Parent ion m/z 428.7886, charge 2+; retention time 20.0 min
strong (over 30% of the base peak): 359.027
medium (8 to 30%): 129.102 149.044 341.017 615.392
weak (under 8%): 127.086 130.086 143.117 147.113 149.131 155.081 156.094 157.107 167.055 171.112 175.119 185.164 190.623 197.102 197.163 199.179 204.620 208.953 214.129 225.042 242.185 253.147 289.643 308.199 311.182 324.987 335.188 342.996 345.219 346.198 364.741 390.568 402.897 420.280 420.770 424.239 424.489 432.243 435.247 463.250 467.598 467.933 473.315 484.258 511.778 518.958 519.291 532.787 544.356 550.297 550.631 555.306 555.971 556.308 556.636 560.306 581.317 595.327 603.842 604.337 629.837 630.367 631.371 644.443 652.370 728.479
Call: KLAAKGLR
How sure: highly likely
Formula: C38H73N13O9 | Error: -3.2 ppm | Explained intensity: 13% | Bonds covered: 6 of 7 | Protein match: NADH dehydrogenase [ubiquinone] 1 beta subcomplex subunit 3 (NDUFB3, O43676) | Position in protein: 35-42 | Stretches of unproven order: G6-L7
Ion assignments: {"157.107": "y1-H2O", "175.119": "y1", "242.185": "b2", "308.199": "y6++", "345.219": "y3", "364.741": "y7++", "420.280": "p-NH3++", "473.315": "y4", "544.356": "y5", "615.392": "y6", "728.479": "y7"}

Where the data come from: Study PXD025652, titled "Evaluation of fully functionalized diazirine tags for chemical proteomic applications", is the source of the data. Organism of origin: Homo sapiens. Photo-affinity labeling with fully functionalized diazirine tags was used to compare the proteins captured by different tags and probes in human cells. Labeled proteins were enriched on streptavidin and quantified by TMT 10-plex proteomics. Enzyme used for proteolysis: trypsin. The fragmentation method was HCD, and the measurements were made on Orbitrap Fusion Lumos.